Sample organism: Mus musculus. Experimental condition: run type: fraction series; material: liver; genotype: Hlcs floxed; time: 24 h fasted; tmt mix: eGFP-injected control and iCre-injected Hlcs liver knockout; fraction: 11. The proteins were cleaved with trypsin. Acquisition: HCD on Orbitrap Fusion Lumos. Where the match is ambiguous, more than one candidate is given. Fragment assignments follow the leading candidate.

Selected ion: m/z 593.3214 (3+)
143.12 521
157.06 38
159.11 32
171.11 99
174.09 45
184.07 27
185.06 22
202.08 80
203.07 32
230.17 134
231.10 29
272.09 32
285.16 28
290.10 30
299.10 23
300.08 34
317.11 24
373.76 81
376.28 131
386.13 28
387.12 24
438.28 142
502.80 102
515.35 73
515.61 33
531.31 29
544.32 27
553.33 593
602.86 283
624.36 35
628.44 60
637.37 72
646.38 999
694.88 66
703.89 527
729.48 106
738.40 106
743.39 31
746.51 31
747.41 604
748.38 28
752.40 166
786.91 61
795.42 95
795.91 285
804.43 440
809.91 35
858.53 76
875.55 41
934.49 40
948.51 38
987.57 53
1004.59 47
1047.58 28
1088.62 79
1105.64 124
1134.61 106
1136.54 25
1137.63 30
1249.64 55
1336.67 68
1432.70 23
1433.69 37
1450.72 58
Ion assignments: 143.12 is a2, 171.11 is b2, 174.09 is NS-CO internal, 184.07 is NS-H2O internal, 185.06 is SD-H2O internal, 202.08 is NS internal, 203.07 is SD internal, 230.17 is intact tag, 231.10 is TE internal, 272.09 is SDS-H2O internal, 285.16 is b3, 290.10 is SDS internal, 299.10 is NSD-H2O internal, 317.11 is NSD internal, 373.76 is y4^2, 376.28 is y1, 438.28 is y5^2, 502.80 is y6^2, 515.35 is y2-NH3, 544.32 is y7-H2O^2, 553.33 is y7^2, 602.86 is y8^2, 628.44 is y3-NH3, 637.37 is y9-H2O^2, 646.38 is y9^2, 694.88 is y10-H2O^2, 703.89 is y10^2, 729.48 is y4-NH3, 738.40 is y11-H2O^2, 746.51 is y4, 747.41 is y11^2, 795.42 is y12-H2O^2, 795.91 is y12-NH3^2, 804.43 is y12^2, 858.53 is y5-NH3, 875.55 is y5, 987.57 is y6-NH3, 1004.59 is y6, 1088.62 is y7-NH3, 1105.64 is y7
Rank 1: GLNSDSVTEETLRK[TMT6plex] (firm)
Theoretical neutral mass: 1776.9420 Da
Error: +0.2 ppm
From protein: Carbamoyl-phosphate synthase [ammonia], mitochondrial (Cps1, Q8C196)
Location: 893-906
Species: Mus musculus
Order not shown by the fragments: G1-L2, T11-R13